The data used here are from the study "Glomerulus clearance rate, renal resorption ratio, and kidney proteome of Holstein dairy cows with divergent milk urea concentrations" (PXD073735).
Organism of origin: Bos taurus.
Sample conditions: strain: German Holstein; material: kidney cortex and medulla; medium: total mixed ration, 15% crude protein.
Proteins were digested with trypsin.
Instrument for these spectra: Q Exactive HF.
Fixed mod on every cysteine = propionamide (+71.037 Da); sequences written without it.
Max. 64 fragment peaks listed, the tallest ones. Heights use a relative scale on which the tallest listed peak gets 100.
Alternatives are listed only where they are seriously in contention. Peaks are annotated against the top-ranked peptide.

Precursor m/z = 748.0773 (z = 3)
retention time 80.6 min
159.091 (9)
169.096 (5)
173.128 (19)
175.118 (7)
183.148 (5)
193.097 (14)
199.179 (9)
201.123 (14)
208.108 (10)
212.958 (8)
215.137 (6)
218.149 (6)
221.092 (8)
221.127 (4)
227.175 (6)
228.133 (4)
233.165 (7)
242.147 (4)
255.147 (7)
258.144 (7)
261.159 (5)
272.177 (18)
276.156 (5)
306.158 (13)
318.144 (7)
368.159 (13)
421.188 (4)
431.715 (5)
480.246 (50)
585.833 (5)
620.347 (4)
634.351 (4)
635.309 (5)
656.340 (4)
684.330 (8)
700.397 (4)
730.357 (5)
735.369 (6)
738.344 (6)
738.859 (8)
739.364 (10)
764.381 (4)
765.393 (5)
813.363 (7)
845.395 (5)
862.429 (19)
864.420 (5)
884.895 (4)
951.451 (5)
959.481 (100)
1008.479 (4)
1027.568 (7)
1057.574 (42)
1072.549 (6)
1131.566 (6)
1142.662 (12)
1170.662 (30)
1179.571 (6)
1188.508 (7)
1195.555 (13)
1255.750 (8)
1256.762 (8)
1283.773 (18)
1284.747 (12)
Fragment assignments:
276.156 y2 +EK
862.429 y7
431.715 y7 2+
959.481 y8 +P
480.246 y8 2+
1072.549 y9 +L
1027.568 y18 2+
1057.574 b10
1170.662 b11 +I
585.833 b11 2+
258.144 y2-H2O
845.395 y7-NH3
318.144 b3-H2O
1142.662 a11
169.096 int(PA)
199.179 int(IL-CO)
227.175 int(IL)
228.133 int(IN)
233.165 int(FI-CO)
261.159 int(FI)
684.330 int(PPENFV)
Peptide candidates:
- STFINRPALGILPPENFVEK (fairly high)
Modified residues: none | Formula: C104H164N26O29 | Error: -2.5 ppm | Explained intensity: 50% | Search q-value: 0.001 | Protein match: 4-aminobutyrate aminotransferase, mitochondrial (ABAT, F1MFB7) | Position in protein: 123-142 | Protein's organism: Bos taurus | Neutral mass: 2241.210 Da | Cleavage: one end was not made by the enzyme | Order taken from the database: S1-T2, F3-G10, P14-V18, E19-K20